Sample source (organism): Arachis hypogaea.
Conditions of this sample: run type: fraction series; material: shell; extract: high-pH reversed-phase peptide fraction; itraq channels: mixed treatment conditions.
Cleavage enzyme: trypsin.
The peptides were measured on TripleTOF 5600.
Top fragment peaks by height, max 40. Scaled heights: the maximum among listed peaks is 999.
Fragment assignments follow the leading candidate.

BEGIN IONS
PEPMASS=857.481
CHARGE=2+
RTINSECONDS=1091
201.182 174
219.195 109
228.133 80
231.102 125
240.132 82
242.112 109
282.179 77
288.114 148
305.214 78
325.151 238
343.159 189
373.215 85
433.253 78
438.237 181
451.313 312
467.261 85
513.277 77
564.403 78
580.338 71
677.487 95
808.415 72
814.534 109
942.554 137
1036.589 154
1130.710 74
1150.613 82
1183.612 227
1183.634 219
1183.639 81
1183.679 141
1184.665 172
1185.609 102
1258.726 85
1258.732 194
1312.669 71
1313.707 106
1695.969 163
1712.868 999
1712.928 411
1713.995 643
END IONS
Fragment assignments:
451.313,y1
564.403,y2
677.487,y3
814.534,y4
1258.732,y10
242.112,b2
343.159,b3
513.277,b5
1183.679,y9-H2O
1184.665,y9-NH3
325.151,b3-H2O
438.237,b4-H2O
Rank 1: [Acetyl]-AQTIGASGATHLIK[iTRAQ8plex], probability 0.99
Chemical formula: C68[13C]7H128N21[15N]O23
Monoisotopic mass: 1712.9728 Da
Share of listed intensity explained: 28%
Bonds covered: 8 of 13
Measured neutral mass: 1712.947 Da